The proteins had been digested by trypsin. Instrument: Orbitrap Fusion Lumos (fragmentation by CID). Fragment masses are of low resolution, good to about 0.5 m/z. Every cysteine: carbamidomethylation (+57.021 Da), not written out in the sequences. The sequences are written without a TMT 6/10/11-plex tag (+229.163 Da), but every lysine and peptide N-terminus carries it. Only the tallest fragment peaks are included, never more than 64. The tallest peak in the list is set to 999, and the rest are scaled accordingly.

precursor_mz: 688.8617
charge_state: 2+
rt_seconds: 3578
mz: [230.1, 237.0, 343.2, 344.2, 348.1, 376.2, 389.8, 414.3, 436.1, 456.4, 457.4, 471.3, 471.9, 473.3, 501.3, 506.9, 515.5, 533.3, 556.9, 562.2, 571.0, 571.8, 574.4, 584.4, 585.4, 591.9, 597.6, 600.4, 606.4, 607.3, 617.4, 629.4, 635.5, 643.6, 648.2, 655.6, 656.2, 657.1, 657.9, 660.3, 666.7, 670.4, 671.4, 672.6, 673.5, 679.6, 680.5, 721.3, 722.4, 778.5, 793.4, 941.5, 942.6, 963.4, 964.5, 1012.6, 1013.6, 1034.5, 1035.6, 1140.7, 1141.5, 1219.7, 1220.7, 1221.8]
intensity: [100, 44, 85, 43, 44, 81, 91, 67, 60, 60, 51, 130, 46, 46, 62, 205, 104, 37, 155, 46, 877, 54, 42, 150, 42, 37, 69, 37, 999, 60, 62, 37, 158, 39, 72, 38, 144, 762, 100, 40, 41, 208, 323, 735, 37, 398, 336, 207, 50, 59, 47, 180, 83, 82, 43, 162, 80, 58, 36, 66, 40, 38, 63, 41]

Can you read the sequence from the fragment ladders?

Precursor m/z = 688.8617, charge = 2+, neutral mass = 1375.709 Da.

y ions in order from the C-terminus, measured from water plus a proton (19.018):
y2 237.0: +218.0 = a gap, perhaps A + F, or A + M(+15.99), or M + S
y4 436.1: +199.1 = a gap, perhaps A + Q
y6 656.2: +220.1 = a gap, perhaps G + Y
y7 793.4: +137.2 = H
y9 1034.5: +241.1 = a gap, perhaps L/I + Q
Between the last y ion and the whole peptide (MH+): 342.2 = L/I with the terminal +229.16

b series, read from the N-terminus, starting from a proton (1.007):
b1 343.2: +342.2 = L/I with the terminal +229.16
b2 456.4: +113.2 = L/I
b3 584.4: +128.0 = Q
b4 721.3: +136.9 = H
b5 778.5: +57.2 = G
b6 941.5: +163.0 = Y
b7 1012.6: +71.1 = A
b8 1140.7: +128.1 = Q
Last b ion to whole peptide (MH+, less water): 218.0 = a gap, perhaps A + F, or A + M(+15.99), or M + S

Putting the steps together: LLQHGYAQ[218.0 Da]. This is not a full sequence. L = Leu or Ile.

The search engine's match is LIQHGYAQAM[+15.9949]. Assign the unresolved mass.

- AM[+15.9949]: calculated 218.073, observed 218.0
Its calculated mass is 1375.712 Da, and the precursor gives 1375.709.

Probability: 0.99
Peak annotations: y2 at 237.0 | b1 at 343.2 | y3-NH3 at 348.1 | b5²⁺ at 389.8 | y4 at 436.1 | b2 at 456.4 | b6²⁺ at 471.3 | b7²⁺ at 506.9 | b8²⁺ at 571.0 | b3 at 584.4 | b3 iso1 at 585.4 | b9²⁺ at 606.4 | y6 at 656.2 | precursor-H2O²⁺ at 679.6 | b4 at 721.3 | b4 iso1 at 722.4 | b5 at 778.5 | y7 at 793.4 | b6 at 941.5 | b6 iso1 at 942.6 | b7 at 1012.6 | b7 iso1 at 1013.6 | y9 at 1034.5 | y9 iso1 at 1035.6 | b8 at 1140.7 | b8 iso1 at 1141.5